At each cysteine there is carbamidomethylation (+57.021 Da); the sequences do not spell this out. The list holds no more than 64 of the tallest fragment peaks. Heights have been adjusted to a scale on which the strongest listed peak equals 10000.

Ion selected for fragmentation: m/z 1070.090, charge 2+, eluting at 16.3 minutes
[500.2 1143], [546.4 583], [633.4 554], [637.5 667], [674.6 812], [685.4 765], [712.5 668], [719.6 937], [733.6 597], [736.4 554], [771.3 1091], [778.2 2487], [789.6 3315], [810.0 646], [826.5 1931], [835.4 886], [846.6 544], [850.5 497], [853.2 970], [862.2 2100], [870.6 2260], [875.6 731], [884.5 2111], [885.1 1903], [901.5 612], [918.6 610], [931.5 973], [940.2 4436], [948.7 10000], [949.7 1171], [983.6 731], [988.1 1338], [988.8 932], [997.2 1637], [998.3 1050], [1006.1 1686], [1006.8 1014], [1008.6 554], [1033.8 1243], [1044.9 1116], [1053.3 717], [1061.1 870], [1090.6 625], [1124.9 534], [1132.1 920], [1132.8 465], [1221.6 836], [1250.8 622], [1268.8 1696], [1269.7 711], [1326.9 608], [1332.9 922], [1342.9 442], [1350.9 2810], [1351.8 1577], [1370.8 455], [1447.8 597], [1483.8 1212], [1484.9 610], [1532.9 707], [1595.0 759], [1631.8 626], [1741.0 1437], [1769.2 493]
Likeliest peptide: RIYIKDENVHTNANVKPK
Confidence: very high, 99%
Lower-ranked matches: nothing close
Modifications: none
Protein: Pyruvate carboxylase (pycA, A0A0H3JRU9)
Location: 1054-1071
Taxon: Staphylococcus aureus
Observed mass: 2138.165 Da
Residues the ladder does not order: R1-I4, N8-V9, T11-N12, V15-K16
Marked peaks: {"546.4": "b4", "674.6": "b5", "778.2": "b13^2", "789.6": "b6", "835.4": "b14^2", "901.5": "b7-NH3", "918.6": "b7", "948.7": "b16^2", "997.2": "b17^2", "1008.6": "y9", "1061.1": "prec-H2O^2", "1090.6": "y10-NH3", "1221.6": "y11", "1250.8": "b10-H2O", "1268.8": "b10", "1269.7": "b10 iso1", "1332.9": "y12-H2O", "1350.9": "y12", "1447.8": "y13-H2O", "1483.8": "b12", "1484.9": "b12 iso1"}

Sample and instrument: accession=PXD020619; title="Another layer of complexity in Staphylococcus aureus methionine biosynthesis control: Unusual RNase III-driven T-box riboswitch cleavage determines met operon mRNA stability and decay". Organism: Staphylococcus aureus subsp. aureus str. Newman. Recorded for this sample: strain: Newman; material: cells; medium: chemically defined medium without methionine; treatment: methionine addition after methionine deprivation; dose: 10 mM methionine; time: 60 min after methionine addition; method: Orbitrap Elite, label-free. Cleaved with trypsin. Fragmentation was done with CID. MS2 resolution: low (0.5 m/z tolerance).